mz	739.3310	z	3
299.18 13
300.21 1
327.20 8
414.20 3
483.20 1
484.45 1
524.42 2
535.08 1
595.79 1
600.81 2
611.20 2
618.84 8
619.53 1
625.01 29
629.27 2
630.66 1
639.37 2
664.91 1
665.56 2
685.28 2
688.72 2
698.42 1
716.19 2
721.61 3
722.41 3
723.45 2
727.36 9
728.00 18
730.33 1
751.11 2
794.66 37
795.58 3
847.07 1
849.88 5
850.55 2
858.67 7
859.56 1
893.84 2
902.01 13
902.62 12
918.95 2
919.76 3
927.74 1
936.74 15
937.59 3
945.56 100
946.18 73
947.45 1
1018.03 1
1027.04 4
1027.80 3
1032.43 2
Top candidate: YYSSQSGDEMTSLKDYVSR
Match confidence: 0.99
Formula: C94H142N24O36S
Monoisotopic mass: 2214.9739 Da
Explained intensity: 50%
Cleavages seen: 8 of 18
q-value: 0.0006
Order not shown by the fragments: G7-K14, Y16-R19
Annotation:
- 299.18: a2
- 327.20: b2
- 414.20: b3
- 524.42: y4
- 629.27: b5
- 639.37: y5
- 751.11: y13 2+
- 794.66: y14 2+
- 858.67: y15 2+
- 902.01: y16 2+
- 936.74: y17-H2O 2+ or y17-NH3 2+
- 945.56: y17 2+
- 1027.04: y18 2+

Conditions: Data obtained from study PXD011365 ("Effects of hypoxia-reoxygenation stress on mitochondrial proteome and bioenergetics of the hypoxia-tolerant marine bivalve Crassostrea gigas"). Sample from Magallana gigas. Conditions of this sample: material: gill mitochondria. The digestion used trypsin. Note that fragmentation was by CID. Fragment tolerance: 0.5 m/z.